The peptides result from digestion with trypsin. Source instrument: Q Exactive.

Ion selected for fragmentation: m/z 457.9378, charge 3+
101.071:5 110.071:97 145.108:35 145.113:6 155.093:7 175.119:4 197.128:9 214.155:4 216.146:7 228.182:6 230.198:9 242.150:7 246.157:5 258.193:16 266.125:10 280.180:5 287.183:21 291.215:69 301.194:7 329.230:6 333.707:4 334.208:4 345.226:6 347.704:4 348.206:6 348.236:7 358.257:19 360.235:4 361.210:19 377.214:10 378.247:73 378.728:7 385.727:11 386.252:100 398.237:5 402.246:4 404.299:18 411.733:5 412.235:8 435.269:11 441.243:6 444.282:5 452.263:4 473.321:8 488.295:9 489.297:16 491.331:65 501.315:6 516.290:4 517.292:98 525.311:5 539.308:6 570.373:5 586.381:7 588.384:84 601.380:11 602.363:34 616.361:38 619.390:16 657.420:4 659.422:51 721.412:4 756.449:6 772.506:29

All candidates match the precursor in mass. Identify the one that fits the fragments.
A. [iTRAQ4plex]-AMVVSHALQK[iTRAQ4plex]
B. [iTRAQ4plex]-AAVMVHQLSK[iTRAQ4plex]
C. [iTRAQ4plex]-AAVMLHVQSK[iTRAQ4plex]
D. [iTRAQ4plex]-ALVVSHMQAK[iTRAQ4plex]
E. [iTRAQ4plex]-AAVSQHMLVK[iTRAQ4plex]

It is B, [iTRAQ4plex]-AAVMVHQLSK[iTRAQ4plex].

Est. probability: 99%
Interpreted peaks: 386.252 (b3) | 517.292 (b4) | 110.071 (immonium H) | 378.247 (y2) | 291.215 (y1) | 491.331 (y3) | 616.361 (b5) | 145.108 (tag ion) | 602.363 (y4-NH3) | 287.183 (b2) | 358.257 (a3) | 489.297 (a4) | 619.390 (y4) | 601.380 (y4-H2O) | 266.125 (HQ internal) | 377.214 (b6++) | 473.321 (y3-H2O) | 242.150 (QL internal) | 378.728 (y5++) | 216.146 (b1) | 301.194 (y4-H2O++) | 441.243 (b7++) | 756.449 (y5) | 101.071 (immonium Q) | 214.155 (QL-CO internal) | 452.263 (precursor-NH3+++) | 360.235 (y2-H2O)